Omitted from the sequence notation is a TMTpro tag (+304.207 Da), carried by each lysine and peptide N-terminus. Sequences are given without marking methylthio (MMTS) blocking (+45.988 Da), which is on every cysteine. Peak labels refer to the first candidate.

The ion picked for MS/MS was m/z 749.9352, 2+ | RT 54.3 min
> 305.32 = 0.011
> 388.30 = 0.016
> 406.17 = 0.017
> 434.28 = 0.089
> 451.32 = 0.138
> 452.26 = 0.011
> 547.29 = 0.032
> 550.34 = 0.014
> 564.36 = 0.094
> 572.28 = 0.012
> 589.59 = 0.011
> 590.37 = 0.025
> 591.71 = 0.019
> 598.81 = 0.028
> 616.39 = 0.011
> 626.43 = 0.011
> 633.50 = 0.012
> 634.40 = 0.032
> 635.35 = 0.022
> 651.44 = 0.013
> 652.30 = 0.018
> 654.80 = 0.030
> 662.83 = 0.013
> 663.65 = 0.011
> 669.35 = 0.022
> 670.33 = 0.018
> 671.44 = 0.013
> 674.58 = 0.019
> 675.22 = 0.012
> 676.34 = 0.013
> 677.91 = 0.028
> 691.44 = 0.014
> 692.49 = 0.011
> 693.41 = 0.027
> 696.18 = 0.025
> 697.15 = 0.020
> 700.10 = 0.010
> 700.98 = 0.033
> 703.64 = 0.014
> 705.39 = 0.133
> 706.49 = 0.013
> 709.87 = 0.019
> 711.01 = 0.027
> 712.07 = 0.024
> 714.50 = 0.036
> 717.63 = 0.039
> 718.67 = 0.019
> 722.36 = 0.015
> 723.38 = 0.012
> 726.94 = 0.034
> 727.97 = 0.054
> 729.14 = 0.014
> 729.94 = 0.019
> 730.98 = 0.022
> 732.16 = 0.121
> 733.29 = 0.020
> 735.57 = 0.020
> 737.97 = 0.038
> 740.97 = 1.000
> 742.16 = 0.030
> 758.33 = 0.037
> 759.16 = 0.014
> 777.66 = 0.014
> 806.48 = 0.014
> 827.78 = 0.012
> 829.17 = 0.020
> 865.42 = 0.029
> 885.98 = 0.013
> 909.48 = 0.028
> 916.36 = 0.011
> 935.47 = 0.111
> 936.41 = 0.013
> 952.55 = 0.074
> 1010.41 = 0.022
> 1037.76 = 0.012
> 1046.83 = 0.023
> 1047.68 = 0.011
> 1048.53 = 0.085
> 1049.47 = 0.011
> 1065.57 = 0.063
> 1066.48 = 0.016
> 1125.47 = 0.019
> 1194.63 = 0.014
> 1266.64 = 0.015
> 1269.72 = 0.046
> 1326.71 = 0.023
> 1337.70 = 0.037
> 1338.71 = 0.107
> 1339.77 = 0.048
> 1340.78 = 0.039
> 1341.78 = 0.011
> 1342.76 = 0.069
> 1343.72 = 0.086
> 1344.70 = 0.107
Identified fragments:
- 434.28: b1
- 451.32: y1
- 452.26: y1 isotope
- 547.29: b2
- 564.36: y2
- 634.40: b3
- 693.41: y3
- 740.97: precursor-H2O++
- 865.42: y5
- 935.47: b6
- 936.41: b6 isotope
- 952.55: y6
- 1048.53: b7
- 1049.47: b7 isotope
- 1065.57: y7
- 1066.48: y7 isotope
Proposed peptides:
1. ELSDGEIK (prob. 0.95)
Chemical formula: C53[13C]14H113N11[15N]4O22 | Monoisotopic mass: 1497.8536 Da | Bonds covered: 6 of 7 | Species: Homo sapiens | Order not shown by the fragments: D4-G5

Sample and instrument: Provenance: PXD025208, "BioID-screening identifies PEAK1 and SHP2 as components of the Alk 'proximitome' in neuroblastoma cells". Source species: Homo sapiens. Conditions of this sample: strain: neuroblastoma cell line expressing inducible ALK-BirA*; material: cells; extract: streptavidin pull-down of biotinylated proteins. The protease here was trypsin. Measured on Orbitrap Fusion Lumos (CID). Fragment tolerance: 0.5 m/z.